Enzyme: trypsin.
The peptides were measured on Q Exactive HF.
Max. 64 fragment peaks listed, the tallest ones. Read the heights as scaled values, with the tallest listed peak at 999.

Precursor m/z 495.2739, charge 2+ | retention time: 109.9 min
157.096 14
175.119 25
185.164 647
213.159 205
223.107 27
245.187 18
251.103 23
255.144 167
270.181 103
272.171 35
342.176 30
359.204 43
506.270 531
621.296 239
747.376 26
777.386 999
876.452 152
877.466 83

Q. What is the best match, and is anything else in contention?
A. IVGVDFSPR
Estimated probability: 0.99
Could also be: n/a

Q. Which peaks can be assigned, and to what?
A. 157.096 (internal VG), 175.119 (y1), 185.164 (a2), 213.159 (b2), 255.144 (y2-NH3), 270.181 (b3), 272.171 (y2), 342.176 (y3-NH3), 359.204 (y3), 506.270 (y4), 621.296 (y5), 777.386 (y7), 876.452 (y8)

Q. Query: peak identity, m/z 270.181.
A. The ion at m/z 270.181 is b3, corresponding to the first 3 residues (IVG), charge 1+.

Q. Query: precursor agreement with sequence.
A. Since the calculated m/z is 495.2744, the error works out to -0.9 ppm.

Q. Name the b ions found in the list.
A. b2 and b3.

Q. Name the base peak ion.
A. m/z 777.386: y7, the last 7 residues (GVDFSPR), charge 1+.